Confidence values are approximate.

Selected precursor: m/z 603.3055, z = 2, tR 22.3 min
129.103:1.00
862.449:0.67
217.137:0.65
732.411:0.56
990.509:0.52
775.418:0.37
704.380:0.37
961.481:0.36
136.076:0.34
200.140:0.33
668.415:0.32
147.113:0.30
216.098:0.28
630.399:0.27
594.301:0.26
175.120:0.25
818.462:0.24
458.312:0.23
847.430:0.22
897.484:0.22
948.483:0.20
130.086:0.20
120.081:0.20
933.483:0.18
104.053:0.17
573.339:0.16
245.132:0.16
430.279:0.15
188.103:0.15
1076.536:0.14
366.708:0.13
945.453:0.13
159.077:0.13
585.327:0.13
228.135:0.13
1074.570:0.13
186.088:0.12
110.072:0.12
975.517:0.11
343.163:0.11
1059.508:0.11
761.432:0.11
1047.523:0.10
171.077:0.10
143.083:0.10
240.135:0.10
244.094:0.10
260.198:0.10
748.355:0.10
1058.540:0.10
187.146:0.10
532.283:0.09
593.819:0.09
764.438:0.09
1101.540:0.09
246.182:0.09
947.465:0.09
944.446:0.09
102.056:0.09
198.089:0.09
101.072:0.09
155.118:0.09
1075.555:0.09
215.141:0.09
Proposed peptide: MLNDPM[Oxidation]IISR
Confidence in the match: 99%
Error: +1.7 ppm; Intensity explained: 28%; Species: Methanococcus maripaludis; Order taken from the database: P5-I8
Assigned peaks: 104.05 immonium M, 175.12 y1, 217.14 a2, 245.13 b2, 343.16 LND internal, 366.71 y6^2, 594.30 p-H2O^2, 668.42 y6-CH4SO, 732.41 y6, 847.43 y7, 897.48 y8-CH4SO, 944.45 b8, 961.48 y8, 1074.57 y9

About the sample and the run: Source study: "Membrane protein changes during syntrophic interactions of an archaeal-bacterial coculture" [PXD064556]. The study covers Nitratidesulfovibrio vulgaris str. Hildenborough and Methanococcus maripaludis S2. Sample conditions: treatment: monoculture; material: whole cells; medium: CCMA medium, anaerobic, 37 °C; time: stationary phase. Protease used: trypsin. Note that the data were acquired on Orbitrap Exploris 480 with HCD fragmentation.